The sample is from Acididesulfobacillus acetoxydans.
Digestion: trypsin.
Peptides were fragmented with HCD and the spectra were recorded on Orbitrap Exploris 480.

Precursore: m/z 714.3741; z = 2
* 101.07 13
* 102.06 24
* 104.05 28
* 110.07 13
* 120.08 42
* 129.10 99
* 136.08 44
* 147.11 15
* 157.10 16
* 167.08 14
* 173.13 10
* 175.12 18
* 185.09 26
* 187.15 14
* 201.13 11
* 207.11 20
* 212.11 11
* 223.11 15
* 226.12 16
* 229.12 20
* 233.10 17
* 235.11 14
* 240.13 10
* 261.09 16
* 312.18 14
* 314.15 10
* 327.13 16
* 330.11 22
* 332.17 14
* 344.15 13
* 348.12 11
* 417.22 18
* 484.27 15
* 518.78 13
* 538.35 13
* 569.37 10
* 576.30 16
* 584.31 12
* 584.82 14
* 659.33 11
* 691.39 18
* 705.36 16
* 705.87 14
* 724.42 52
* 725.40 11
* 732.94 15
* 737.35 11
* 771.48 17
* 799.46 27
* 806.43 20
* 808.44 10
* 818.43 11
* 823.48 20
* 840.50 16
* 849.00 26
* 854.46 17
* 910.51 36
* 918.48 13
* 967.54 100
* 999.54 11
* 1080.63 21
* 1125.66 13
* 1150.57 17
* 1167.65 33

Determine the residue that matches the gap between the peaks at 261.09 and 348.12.
The difference is 87.03, which corresponds to serine (S), residue mass 87.03.

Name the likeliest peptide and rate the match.
EMSLGSVADIIHR (prob. 0.99)

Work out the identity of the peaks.
y1 = 175.12, y2 = 312.18, y4 = 538.35, y6 = 724.42, y7 = 823.48, y8 = 910.51, y9 = 967.54, y9(2+) = 484.27, y10 = 1080.63, y11 = 1167.65, b2 = 261.09, b3 = 348.12, b3-H2O = 330.11, a1 = 102.06, a2 = 233.10, p-H2O(2+) = 705.36, p-NH3(2+) = 705.87, int(MSL) = 332.17, imm(M) = 104.05, imm(H) = 110.07

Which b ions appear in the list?
b2 and b3.

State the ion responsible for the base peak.
The m/z 967.54 peak is y9, meaning the last 9 residues (GSVADIIHR), charge 1+.